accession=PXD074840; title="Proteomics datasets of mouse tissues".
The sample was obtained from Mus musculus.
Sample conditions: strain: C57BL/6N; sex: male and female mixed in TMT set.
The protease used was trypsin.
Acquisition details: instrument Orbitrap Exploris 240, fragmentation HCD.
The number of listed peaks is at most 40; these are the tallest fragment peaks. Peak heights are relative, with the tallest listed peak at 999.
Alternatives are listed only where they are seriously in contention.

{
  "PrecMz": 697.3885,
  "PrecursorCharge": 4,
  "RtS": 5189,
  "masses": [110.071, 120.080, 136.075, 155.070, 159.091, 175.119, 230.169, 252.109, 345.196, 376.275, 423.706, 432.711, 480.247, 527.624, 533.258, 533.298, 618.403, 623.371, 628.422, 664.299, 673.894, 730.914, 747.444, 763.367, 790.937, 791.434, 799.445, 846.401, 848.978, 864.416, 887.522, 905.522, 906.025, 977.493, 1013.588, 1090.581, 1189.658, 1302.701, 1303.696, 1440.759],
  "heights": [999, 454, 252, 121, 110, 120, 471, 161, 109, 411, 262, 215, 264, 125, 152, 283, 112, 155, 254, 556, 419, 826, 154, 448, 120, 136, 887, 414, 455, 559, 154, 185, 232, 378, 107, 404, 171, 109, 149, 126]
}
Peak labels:
376.275	y1
618.403	y3
747.444	y4
623.371	y9^2
673.894	y10^2
730.914	y11^2
799.445	y12^2
533.298	y12^3
848.978	y13^2
905.522	y14^2
345.196	b1
533.258	b3
664.299	b4
763.367	b5
864.416	b6
977.493	b7
1090.581	b8
1189.658	b9
1440.759	b11
790.937	y12-NH3^2
846.401	b6-H2O
252.109	HN internal
110.071	imm. H
230.169	intact tag
791.434	y12-NH3^2 M+1
906.025	y14^2 M+1
Putative IDs:
#1 [TMT6plex]-DMGMVTILVHNTASALRELEK[TMT6plex] [0.99]
Modifications: a TMT 6/10/11-plex tag on the N-terminus and a TMT 6/10/11-plex tag on K21; Calculated monoisotopic mass: 2785.5236 Da; Protein match: Bifunctional epoxide hydrolase 2 (Ephx2, P34914); Residues: 195-215; Organism: Mus musculus; Order not fixed by the main ion series: M2-G3, A13-R17, L19-E20